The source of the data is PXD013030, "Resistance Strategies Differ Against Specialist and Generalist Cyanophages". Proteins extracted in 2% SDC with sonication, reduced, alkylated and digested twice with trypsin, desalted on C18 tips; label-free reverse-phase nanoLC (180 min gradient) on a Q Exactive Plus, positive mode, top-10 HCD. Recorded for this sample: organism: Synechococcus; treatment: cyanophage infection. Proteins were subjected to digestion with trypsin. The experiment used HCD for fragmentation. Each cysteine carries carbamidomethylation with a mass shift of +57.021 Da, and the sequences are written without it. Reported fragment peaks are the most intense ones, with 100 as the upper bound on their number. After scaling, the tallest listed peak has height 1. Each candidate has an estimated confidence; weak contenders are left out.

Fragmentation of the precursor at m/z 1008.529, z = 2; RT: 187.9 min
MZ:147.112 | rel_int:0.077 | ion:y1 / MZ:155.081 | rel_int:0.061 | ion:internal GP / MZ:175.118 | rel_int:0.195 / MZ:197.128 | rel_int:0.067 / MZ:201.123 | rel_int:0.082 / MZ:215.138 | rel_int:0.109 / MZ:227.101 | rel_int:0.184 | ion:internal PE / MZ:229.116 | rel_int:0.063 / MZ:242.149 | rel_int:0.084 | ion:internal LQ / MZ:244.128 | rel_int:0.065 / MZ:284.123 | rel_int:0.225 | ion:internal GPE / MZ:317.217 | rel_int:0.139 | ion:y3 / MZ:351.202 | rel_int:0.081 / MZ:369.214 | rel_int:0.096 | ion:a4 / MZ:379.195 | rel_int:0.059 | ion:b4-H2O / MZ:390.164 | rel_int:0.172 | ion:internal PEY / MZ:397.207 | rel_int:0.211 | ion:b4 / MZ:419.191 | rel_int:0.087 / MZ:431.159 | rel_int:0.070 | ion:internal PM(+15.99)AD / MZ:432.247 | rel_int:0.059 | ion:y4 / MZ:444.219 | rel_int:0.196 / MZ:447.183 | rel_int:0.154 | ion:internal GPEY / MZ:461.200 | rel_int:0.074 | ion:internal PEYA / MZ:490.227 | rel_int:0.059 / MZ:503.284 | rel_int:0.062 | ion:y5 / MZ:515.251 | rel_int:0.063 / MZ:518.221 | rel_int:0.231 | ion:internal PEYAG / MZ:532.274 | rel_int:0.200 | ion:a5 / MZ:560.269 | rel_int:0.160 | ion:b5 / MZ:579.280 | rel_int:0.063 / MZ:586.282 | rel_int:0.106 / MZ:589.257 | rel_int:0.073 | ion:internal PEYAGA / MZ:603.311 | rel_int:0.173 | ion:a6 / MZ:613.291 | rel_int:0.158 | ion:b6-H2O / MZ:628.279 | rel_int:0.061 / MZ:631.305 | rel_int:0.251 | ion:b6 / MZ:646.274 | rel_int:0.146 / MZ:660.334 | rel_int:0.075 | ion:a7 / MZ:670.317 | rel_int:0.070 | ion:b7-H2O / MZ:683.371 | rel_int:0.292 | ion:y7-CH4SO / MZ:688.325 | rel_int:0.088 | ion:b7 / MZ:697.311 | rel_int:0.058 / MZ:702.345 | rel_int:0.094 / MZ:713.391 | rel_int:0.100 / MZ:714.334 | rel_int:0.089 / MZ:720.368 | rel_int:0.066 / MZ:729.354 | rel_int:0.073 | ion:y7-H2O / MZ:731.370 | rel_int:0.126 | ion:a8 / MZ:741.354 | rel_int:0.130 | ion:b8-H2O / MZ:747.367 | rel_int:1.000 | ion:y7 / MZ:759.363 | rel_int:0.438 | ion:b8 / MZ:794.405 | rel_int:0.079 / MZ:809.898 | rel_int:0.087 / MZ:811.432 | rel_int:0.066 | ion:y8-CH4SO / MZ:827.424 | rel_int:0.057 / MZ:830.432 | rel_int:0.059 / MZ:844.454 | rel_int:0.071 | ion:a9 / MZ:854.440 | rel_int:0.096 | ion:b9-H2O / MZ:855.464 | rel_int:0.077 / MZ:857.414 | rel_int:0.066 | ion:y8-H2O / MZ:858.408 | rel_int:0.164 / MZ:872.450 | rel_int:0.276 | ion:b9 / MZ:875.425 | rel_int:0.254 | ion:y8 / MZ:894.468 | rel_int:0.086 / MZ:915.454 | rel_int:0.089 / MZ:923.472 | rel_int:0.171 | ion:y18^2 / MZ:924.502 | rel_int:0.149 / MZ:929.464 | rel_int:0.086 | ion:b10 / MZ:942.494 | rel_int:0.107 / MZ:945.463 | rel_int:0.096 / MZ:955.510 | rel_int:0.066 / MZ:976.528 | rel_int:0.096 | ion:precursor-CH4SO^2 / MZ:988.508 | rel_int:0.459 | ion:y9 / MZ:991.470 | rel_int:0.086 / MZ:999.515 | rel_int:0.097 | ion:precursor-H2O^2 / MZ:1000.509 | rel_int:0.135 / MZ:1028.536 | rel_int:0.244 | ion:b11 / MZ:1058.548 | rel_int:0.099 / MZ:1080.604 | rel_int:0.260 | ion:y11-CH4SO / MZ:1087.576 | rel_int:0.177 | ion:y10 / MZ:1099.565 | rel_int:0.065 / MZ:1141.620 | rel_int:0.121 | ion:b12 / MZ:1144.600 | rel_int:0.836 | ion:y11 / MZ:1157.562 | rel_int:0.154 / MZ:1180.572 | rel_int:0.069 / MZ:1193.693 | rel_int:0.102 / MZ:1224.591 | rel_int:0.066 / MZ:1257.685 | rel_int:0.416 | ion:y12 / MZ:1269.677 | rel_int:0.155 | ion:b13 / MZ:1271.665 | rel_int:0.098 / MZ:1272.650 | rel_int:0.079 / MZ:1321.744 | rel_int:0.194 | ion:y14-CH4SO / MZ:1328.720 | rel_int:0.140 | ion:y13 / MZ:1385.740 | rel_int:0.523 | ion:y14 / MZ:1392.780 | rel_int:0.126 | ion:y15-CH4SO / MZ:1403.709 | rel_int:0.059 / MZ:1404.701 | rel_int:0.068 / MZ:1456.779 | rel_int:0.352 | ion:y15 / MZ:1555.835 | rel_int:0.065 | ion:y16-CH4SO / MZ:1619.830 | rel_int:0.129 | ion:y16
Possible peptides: {"IGPEYAGALGVLQPM(+15.99)ADGLK": "99%"}
PTMs: oxidation on M15 | Molecular formula: C90H146N22O28S | Explained intensity: 73% | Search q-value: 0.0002